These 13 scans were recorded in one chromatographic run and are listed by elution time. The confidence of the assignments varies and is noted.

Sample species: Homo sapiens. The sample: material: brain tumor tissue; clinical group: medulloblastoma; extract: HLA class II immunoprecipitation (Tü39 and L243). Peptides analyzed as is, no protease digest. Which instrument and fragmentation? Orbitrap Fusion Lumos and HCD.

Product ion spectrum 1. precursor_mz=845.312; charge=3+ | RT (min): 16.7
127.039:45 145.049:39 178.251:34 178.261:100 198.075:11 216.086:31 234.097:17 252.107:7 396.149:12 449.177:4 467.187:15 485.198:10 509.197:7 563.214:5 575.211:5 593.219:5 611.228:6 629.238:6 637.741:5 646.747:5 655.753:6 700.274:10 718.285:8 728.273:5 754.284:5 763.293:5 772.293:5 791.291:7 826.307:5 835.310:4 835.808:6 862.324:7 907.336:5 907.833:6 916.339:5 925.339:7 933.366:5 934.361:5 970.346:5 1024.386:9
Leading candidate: no confident match
Neutral mass: 2532.914 Da

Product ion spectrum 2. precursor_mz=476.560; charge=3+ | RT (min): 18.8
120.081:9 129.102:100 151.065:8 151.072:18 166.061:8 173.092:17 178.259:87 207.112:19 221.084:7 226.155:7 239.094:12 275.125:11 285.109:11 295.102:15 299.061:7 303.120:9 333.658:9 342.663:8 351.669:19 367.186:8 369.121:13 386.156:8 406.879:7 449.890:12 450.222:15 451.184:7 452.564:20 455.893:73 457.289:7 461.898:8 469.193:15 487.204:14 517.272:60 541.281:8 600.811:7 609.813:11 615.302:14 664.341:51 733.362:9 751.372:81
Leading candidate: no reliable match
Neutral mass: 1426.658 Da

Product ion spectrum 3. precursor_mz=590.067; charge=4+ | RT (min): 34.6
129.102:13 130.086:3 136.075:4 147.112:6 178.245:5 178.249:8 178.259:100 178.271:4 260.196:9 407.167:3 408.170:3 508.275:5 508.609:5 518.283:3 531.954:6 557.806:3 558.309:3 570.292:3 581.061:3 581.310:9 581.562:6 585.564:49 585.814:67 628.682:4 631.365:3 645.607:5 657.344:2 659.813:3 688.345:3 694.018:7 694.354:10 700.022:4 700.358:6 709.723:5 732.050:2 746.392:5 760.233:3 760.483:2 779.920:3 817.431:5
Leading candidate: ETDKHFREKLQKADIEEIK
Confidence in the match: probable
Calculated mass: 2356.2387 Da
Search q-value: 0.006
From protein: Nucleobindin-2 (NUCB2, P80303)
Neutral mass: 2356.239 Da
Matched peaks: precursor-NH3^4 (585.814), precursor-H2O^4 (585.564), y1-H2O (129.102), y2 (260.196), y1 (147.112), b17^3+i (700.358), y6 (746.392), y7 (817.431), y17^3 (709.723), y15^3 (628.682), b17^3 (700.022), y5 (631.365), y4 (518.283), y1-NH3 (130.086), y18^4 (557.806)

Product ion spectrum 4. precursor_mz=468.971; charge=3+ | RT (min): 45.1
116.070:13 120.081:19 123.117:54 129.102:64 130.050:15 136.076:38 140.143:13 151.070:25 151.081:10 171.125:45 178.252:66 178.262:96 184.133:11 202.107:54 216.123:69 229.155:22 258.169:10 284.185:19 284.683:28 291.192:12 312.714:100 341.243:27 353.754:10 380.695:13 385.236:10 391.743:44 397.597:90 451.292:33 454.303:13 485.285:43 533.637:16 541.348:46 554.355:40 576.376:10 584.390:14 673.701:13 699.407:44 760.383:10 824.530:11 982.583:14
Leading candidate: not identified
Neutral mass: 1403.891 Da

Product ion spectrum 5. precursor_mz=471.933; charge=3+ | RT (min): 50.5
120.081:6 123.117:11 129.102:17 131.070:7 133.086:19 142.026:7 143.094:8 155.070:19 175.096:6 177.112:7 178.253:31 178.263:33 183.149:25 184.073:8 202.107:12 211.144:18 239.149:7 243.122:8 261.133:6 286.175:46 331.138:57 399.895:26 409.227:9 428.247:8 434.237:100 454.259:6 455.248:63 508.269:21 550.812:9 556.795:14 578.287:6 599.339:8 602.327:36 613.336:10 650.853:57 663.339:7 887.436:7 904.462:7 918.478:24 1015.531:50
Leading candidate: LPGNFRDLSKPIG
Confidence in the match: probable
Calculated mass: 1412.7776 Da
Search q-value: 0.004
From protein: Neurobeachin (NBEA, Q8NFP9)
Neutral mass: 1412.777 Da
Matched peaks: y12^3 (434.237), y12^2 (650.853), y3 (286.175), y11^2 (602.327), a2 (183.149), b2 (211.144), b11^2 (613.336), F immonium (120.081)

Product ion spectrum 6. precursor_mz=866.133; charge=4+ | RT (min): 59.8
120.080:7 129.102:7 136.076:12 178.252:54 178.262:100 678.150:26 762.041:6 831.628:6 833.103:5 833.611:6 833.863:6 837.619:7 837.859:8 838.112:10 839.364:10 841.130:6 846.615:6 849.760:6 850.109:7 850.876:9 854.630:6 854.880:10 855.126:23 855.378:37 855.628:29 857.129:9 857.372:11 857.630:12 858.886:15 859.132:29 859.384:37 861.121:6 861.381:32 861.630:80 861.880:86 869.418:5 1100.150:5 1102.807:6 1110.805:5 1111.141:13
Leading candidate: unassigned
Neutral mass: 3460.503 Da

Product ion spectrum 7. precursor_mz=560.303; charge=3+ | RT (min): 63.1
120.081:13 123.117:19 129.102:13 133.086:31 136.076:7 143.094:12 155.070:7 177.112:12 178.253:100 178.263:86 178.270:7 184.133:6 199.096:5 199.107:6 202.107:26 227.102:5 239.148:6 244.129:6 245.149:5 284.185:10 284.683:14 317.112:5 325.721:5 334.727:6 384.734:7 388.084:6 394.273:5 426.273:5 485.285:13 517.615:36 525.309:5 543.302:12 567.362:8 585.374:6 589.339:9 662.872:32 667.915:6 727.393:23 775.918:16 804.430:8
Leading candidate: AGPEFQYVRTLIER
Confidence in the match: probable
Calculated mass: 1677.8839 Da
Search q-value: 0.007
From protein: Collagen alpha-3(VI) chain (COL6A3, P12111)
Neutral mass: 1677.887 Da
Matched peaks: y12^3 (517.615), y10^2 (662.872), y11^2 (727.393), y12^2 (775.918), F immonium (120.081), y9^2 (589.339), y13^2 (804.430), Y immonium (136.076), y8^2 (525.309)

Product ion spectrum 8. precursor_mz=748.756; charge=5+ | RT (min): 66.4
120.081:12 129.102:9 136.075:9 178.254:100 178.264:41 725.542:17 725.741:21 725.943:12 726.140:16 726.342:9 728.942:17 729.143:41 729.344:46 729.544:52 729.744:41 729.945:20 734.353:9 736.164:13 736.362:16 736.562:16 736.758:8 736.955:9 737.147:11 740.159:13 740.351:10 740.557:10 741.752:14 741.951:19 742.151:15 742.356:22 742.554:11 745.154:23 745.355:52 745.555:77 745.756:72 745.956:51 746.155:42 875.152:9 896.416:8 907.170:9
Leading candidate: no reliable match
Neutral mass: 3738.744 Da

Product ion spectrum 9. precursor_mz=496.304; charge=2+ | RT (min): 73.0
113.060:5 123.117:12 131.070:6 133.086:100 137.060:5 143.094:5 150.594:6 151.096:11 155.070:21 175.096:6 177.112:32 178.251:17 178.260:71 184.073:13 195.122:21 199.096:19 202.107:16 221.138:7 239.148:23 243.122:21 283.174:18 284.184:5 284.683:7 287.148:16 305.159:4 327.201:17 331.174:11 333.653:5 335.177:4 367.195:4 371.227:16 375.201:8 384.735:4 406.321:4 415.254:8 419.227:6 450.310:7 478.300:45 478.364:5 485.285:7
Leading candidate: no reliable match
Neutral mass: 990.593 Da

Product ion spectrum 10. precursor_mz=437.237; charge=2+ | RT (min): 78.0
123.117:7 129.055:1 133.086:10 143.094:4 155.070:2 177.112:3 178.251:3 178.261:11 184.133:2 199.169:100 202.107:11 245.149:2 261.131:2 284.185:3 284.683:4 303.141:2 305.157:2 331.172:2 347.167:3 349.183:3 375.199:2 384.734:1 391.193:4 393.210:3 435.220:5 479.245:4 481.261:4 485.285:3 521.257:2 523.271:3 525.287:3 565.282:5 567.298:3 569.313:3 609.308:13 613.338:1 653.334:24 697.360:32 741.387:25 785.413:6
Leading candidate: unknown
Neutral mass: 872.459 Da

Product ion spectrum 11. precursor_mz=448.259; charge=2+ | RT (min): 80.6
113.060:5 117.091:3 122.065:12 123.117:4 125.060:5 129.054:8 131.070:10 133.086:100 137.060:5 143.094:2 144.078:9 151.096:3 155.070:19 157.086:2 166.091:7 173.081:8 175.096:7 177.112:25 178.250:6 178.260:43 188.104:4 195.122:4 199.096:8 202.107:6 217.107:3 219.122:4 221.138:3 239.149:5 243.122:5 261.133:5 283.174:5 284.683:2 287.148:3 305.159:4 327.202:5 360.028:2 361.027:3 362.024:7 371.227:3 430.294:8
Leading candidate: unidentified
Neutral mass: 894.503 Da

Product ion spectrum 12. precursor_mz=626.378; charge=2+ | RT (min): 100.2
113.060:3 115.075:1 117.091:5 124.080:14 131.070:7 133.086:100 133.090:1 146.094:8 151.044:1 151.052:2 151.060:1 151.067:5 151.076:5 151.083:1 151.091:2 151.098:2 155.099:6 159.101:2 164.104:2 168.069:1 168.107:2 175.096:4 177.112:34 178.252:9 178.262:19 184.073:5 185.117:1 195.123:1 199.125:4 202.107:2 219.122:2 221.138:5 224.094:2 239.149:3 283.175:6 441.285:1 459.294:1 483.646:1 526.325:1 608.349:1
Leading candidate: unidentified
Neutral mass: 1250.741 Da

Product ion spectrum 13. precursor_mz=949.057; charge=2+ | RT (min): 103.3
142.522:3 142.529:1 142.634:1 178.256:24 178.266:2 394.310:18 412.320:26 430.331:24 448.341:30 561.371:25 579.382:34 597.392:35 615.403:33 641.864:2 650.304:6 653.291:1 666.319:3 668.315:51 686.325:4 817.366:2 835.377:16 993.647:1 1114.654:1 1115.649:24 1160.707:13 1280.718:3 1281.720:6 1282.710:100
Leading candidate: unassigned
Neutral mass: 1896.099 Da